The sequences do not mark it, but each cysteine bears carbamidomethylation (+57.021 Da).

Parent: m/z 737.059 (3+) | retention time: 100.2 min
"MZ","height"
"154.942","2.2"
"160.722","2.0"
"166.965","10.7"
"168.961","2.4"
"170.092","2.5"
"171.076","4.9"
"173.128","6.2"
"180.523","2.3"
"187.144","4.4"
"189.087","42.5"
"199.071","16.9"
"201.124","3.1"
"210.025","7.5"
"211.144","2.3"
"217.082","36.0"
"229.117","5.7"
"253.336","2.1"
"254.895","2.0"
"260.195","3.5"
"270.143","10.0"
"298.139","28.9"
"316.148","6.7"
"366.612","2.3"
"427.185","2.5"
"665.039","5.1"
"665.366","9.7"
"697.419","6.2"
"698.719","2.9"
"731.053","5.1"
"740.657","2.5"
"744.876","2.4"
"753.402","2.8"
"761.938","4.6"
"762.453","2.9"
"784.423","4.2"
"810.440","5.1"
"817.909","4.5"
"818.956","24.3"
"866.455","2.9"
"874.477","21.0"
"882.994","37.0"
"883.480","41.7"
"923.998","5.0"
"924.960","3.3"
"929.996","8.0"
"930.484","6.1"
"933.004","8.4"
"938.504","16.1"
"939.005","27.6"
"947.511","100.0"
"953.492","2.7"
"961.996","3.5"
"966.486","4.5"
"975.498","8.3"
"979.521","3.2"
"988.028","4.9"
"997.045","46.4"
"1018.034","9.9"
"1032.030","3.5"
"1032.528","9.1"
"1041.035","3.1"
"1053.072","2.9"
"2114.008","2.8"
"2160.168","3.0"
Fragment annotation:
ion	m/z
internal TV-CO	173.128
a2+	189.087
b2-H2O+	199.071
internal TV	201.124
b2+	217.082
internal VE	229.117
y2+	260.195
b3-H2O+	298.139
b3+	316.148
b4-H2O+	427.185
y11++	697.419
y17+++	698.719
precursor-H2O+++	731.053
y12++	761.938
y6+	784.423
y13-NH3++	810.440
y13++	818.956
y14-NH3++	874.477
y14++	882.994
b15++	924.960
y15-H2O++	938.504
y15-NH3++	939.005
y15++	947.511
b16-H2O++	966.486
b16++	975.498
y16-H2O++	988.028
y16++	997.045
b17++	1032.030
ID: DTVEQNEALLRRPYYTLK [firm, 99%]
Formula: C98H157N27O31
Monoisotopic mass: 2208.1539 Da
Intensity explained: 71%
Cleavages seen: 11 of 17
Residues the ladder does not order: A8-R12, P13-Y15

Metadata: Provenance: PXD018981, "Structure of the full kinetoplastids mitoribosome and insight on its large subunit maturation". The study's record names Leishmania tarentolae and Trypanosoma cruzi cruzi. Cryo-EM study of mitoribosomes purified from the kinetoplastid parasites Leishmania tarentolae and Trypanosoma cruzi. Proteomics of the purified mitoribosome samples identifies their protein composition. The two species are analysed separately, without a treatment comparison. Proteolysis was carried out with trypsin. Measurements were performed with Q Exactive as the instrument.